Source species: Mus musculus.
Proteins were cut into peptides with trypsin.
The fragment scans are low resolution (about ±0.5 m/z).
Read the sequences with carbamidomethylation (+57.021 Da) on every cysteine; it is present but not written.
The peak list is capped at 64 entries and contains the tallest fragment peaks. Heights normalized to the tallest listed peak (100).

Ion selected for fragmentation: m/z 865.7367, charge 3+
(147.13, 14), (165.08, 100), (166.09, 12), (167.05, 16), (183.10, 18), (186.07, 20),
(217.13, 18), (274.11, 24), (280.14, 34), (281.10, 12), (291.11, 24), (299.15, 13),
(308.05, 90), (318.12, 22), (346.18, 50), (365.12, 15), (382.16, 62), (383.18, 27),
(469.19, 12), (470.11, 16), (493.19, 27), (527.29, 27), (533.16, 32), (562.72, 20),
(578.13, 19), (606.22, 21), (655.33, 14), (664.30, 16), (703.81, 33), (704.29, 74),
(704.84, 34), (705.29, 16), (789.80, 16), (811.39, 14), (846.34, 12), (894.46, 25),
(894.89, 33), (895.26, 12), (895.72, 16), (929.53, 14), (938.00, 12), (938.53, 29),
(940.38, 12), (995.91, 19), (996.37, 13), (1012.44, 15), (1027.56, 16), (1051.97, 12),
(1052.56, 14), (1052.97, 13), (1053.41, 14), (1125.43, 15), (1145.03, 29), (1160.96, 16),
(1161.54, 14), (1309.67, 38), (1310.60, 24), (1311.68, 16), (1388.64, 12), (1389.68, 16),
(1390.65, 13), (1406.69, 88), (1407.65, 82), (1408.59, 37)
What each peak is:
147.13  y1
318.12  y3
533.16  y5
664.30  y6
811.39  y7
940.38  y8
1309.67  y12
655.33  y12++
1406.69  y13
704.29  y13++
789.80  y15++
846.34  y16++
894.89  y17++
938.00  y18++
995.91  y19++
1051.97  y20++
1145.03  y22++
308.05  b2
365.12  b3
493.19  b4
606.22  b5
1388.64  y13-H2O
280.14  a2
1161.54  a11
1310.60  y12 M+1
1407.65  y13 M+1
Peptide call: FCGQLDSPLGNPPGSKEFMSQGNK
Estimated confidence: very high, 99%
PTMs: only the fixed ones | Calculated monoisotopic mass: 2594.1894 Da | Precursor mass error: -0.4 ppm | Share of listed intensity explained: 47% | Bonds covered: 16 of 23 | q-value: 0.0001 | Order not shown by the fragments: F1-C2, G10-N11, P13-K16, S20-Q21, G22-N23